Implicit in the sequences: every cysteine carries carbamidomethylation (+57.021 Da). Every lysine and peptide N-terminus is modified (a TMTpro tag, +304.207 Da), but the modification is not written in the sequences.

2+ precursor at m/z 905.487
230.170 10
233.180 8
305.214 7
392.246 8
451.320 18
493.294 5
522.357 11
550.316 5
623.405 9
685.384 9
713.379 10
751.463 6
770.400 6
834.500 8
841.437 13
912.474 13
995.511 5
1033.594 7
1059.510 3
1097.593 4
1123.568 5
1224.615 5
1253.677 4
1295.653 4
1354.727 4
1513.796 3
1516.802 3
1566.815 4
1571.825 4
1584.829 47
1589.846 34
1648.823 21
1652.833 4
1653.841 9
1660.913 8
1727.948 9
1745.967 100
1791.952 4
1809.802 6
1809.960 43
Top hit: STGYGAAM[Oxidation]QTAK
Assignment confidence: 0.99
Modified residues: oxidation on M8
Theoretical neutral mass: 1808.9588 Da
Share of listed intensity explained: 44%
Source protein: alcohol dehydrogenase (LOC103066232, A0A9F2R4K7)
Location: 178-189
Precursor neutral mass: 1808.959 Da
Specificity: one end was not made by the enzyme
Fragment matches:
305.214 whole tag
392.246 b1
451.320 y1
493.294 b2
522.357 y2
550.316 b3
623.405 y3
685.384 a4
713.379 b4
751.463 y4
770.400 b5
834.500 y5-CH4SO
841.437 b6
912.474 b7
995.511 b8-CH4SO
1033.594 y8-CH4SO
1059.510 b8
1097.593 y8
1123.568 b9-CH4SO
1224.615 b10-CH4SO
1253.677 y10-CH4SO
1295.653 b11-CH4SO
1354.727 y11-CH4SO
1809.960 prec

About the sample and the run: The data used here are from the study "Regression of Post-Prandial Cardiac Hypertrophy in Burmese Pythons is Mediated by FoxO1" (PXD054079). Origin (species): Python bivittatus. Conditions of this sample: material: heart ventricle tissue; mixed: pooled feeding timepoints (TMT multiplex). The enzyme used for digestion was trypsin. Run on Q Exactive HF-X. Multiply charged fragments may be listed at their singly charged m/z, since the data were charge-deconvoluted.